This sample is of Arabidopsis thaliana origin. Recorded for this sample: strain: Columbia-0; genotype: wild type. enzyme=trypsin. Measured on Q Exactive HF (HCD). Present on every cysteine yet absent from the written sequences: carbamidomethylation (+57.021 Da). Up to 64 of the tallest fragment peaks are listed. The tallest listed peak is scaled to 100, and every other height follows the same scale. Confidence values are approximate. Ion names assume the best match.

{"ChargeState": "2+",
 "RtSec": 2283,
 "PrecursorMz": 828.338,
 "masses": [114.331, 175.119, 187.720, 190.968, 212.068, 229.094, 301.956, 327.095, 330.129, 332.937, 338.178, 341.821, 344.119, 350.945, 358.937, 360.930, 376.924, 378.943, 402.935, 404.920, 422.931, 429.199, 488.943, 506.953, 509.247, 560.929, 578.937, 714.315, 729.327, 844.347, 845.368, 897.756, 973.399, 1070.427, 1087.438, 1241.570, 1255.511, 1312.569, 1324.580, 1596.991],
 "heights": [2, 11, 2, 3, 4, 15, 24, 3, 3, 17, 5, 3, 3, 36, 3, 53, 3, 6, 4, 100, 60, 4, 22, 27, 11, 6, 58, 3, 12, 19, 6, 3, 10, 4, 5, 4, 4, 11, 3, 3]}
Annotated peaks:
844.347  y8
229.094  b2
729.327  y7
509.247  y5
175.119  y1
1312.569  y13
973.399  y9
1087.438  y10
338.178  y2
212.068  b2-NH3
1255.511  y12
1070.427  y10-NH3
344.119  b3
327.095  b3-NH3
Leading candidate: NNDGPANEN(deam)GYGGGYR, 99%
Theoretical neutral mass: 1654.6608 Da; Bonds covered: 10 of 15; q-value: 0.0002; Precursor neutral mass: 1654.661 Da; Stretches of unproven order: P5-A6, G10-Y11